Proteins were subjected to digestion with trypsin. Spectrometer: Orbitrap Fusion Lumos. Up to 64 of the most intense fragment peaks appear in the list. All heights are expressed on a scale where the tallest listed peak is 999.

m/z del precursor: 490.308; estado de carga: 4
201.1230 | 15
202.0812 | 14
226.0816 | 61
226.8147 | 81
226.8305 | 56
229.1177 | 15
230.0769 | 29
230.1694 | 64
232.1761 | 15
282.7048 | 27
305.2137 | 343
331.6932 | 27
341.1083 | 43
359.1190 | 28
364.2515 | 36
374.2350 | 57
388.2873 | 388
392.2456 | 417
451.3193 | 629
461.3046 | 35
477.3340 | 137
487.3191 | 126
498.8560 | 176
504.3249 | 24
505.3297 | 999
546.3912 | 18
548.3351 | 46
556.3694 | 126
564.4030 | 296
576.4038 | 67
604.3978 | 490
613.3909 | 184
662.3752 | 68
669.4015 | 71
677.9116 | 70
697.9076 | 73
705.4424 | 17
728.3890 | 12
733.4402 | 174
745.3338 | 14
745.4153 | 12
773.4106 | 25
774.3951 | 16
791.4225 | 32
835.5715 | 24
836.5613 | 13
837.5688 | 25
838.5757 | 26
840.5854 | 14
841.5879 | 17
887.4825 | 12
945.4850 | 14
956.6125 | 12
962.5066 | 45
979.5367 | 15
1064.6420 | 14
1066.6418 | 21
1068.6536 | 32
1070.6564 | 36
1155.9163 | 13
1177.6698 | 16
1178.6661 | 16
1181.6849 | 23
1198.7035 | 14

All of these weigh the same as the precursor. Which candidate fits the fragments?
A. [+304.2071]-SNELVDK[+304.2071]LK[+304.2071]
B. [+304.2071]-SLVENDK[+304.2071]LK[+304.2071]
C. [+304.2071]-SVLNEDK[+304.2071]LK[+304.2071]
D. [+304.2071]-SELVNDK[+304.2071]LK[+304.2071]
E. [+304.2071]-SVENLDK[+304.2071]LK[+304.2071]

(B)
Matches among the b and y ions: 8 for A, 13 for B, 10 for C, 10 for D and 8 for E.

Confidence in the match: 99%
Identified fragments: b2 (505.3297), y1 (451.3193), b3 (604.3978), b1 (392.2456), tag ion (305.2137), y2 (564.4030), y5^2 (613.3909), y3^2 (498.8560), b4 (733.4402), a2 (477.3340), y4^2 (556.3694), b2-H2O (487.3191), b7^2 (697.9076), y6-NH3^2 (669.4015), y6^2 (677.9116), NDK[+304.2071] internal (662.3752), a3 (576.4038), DK[+304.2071] internal (548.3351), b6 (962.5066), END-H2O internal (341.1083), a1 (364.2515), ENDK[+304.2071] internal (791.4225), ND internal (230.0769), END internal (359.1190), y2^2 (282.7048), y2-H2O (546.3912), a4 (705.4424), VE-CO internal (201.1230), VE internal (229.1177), b6-NH3 (945.4850), ND-CO internal (202.0812)